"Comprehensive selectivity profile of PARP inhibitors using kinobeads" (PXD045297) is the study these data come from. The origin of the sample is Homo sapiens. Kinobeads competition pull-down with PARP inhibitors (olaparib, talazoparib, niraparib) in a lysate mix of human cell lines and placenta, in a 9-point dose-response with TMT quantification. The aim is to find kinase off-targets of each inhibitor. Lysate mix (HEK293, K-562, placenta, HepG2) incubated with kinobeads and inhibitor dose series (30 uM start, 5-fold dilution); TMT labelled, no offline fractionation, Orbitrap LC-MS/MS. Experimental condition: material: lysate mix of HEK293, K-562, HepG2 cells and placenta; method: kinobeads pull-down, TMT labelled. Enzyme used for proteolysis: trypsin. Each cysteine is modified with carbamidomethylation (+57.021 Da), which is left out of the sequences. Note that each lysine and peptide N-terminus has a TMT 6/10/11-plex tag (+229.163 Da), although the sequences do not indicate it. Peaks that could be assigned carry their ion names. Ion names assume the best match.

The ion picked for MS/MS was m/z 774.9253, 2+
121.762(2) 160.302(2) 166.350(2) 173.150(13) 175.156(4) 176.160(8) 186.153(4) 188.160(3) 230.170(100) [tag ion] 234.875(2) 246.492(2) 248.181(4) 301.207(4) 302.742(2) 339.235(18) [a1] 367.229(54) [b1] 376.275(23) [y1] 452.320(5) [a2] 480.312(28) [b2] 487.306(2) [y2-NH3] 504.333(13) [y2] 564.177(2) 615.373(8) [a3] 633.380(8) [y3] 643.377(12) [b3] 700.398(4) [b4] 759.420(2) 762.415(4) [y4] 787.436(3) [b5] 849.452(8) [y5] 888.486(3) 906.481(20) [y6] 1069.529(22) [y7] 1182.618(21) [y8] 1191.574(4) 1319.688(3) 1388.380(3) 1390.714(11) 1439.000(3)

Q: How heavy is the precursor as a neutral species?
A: The expression (m/z − 1.00728) × 2 evaluates to 1547.836 Da.

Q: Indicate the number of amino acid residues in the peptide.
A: 9 residues.

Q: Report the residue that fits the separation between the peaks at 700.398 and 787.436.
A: With a residue mass of 87.032, serine (S) matches the gap of 87.038.

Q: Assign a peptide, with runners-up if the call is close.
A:
1. HLYGSEEQK, 99%